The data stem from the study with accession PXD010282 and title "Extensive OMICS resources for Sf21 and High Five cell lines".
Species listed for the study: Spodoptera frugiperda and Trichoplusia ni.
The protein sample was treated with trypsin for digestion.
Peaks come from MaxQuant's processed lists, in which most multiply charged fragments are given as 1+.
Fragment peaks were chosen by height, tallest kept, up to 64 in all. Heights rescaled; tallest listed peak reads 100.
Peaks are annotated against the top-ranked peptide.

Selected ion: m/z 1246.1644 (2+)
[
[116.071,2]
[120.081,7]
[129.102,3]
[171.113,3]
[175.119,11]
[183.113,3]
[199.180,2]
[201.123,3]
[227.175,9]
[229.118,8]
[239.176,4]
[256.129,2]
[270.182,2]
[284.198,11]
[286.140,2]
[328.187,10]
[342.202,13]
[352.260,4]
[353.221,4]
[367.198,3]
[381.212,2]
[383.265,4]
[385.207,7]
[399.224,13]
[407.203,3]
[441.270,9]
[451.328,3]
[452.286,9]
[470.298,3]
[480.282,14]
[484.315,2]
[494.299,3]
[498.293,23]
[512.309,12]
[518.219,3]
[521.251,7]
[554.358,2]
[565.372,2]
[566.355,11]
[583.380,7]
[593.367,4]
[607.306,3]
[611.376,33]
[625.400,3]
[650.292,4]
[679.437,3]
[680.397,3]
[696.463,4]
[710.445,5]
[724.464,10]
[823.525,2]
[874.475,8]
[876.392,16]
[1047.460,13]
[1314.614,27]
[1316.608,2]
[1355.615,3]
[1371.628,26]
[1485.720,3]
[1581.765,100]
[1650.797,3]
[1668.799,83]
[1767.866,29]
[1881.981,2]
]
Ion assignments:
1581.77: y15+
1668.80: y16+
611.38: b6+
1767.87: y17+
1314.61: y12+
1371.63: y13+
498.29: b5+
876.39: y7+
480.28: b5-H2O+
1047.46: y9+
342.20: internal DLL
175.12: y1+
284.20: b3+
328.19: internal IVD
724.46: b7+
227.18: internal LL
441.27: internal IVDL
229.12: internal DL
385.21: internal GIVD
521.25: y4+
583.38: a6+
650.29: y5+
383.27: b4+
593.37: b6-H2O+
696.46: a7+
470.30: a5+
201.12: internal DL-CO
171.11: b2+
1650.80: y16-H2O+
407.20: y3+
270.18: internal GIV
199.18: internal LL-CO
823.53: b8+
Peptide: LGIVDLLVSPLGPGLGNPEENTMR, probability 0.99
Mods: none | Calculated monoisotopic mass: 2490.3152 Da | Explained intensity: 79% | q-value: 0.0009 | Measured neutral mass: 2490.314 Da | Order not fixed by the main ion series: L1-G2, P10-L11, P13-L15, G16-N17, P18-E19, T22-M23